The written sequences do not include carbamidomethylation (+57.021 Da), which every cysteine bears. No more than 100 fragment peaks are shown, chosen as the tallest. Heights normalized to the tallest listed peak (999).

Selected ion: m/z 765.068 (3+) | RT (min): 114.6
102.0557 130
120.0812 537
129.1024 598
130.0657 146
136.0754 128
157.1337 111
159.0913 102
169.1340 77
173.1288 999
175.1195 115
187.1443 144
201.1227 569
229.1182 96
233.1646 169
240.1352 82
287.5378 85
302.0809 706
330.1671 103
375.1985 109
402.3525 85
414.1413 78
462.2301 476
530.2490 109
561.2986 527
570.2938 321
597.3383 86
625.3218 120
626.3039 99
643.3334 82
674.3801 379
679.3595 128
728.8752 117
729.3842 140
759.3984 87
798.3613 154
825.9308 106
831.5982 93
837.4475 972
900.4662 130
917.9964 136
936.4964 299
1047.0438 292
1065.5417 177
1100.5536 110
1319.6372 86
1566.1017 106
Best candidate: SLEEALKEAEKEVYLVSAER
Reliability: confident, 99%
Modifications: none
Elemental formula: C100H165N25O36
Calculated mass: 2292.1849 Da
Share of listed intensity explained: 63%
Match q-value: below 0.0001
Precursor neutral mass: 2292.182 Da
Residues the ladder does not order: S1-L2, K7-E8, A9-E10, A18-E19
Fragment matches: 175.1195 y1, 375.1985 y3, 462.2301 y4, 561.2986 y5, 674.3801 y6, 837.4475 y7, 936.4964 y8, 1065.5417 y9, 597.3383 y10^2+, 825.9308 y14^2+, 917.9964 y16^2+, 1047.0438 y18^2+, 201.1227 b2, 330.1671 b3, 530.2490 b5, 643.3334 b6, 900.4662 b8, 1100.5536 b10, 679.3595 b12^2+, 728.8752 b13^2+, 625.3218 b6-H2O, 173.1288 a2, 759.3984 p-NH3^3+, 229.1182 EV internal, 102.0557 imm(E), 136.0754 imm(Y)

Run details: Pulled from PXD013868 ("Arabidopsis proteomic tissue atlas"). The analysed material came from Arabidopsis thaliana. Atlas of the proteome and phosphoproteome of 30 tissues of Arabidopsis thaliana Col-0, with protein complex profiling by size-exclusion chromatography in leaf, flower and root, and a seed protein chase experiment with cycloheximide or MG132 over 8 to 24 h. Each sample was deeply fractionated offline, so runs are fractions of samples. Conditions of this sample: strain: Columbia-0; genotype: wild type. The digestion used trypsin. MS/MS on Q Exactive HF, fragmentation by HCD.